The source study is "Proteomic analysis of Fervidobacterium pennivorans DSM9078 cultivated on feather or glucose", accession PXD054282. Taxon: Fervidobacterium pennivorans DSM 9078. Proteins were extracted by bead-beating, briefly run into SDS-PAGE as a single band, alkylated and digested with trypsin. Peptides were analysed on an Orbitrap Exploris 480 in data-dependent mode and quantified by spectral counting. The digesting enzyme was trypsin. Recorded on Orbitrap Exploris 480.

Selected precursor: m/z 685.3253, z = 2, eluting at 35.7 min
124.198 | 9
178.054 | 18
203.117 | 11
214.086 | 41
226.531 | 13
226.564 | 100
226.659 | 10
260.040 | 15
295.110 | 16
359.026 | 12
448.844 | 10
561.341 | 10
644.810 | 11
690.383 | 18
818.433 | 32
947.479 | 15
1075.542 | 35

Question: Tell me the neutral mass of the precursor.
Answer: Computed: 1368.636 Da. Method: (m/z − 1.00728) × 2.

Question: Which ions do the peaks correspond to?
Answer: 295.11 (b(2)), 561.34 (y(5)), 690.38 (y(6)), 818.43 (y(7)), 947.48 (y(8)), 1075.54 (y(9))

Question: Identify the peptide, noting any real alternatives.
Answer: FM(+15.99)QEQETTIAR
Estimated confidence: confident

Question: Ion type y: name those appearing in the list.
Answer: y5, y6, y7, y8 and y9.

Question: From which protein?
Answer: DUF3798 domain-containing protein (Ferpe_1690, H9UE05), residues 62 to 72.

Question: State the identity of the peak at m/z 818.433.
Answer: The peak at m/z 818.433 comes from y(7), that is, the last 7 residues (QETTIAR), charge 1+.

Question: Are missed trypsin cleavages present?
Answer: Zero missed sites.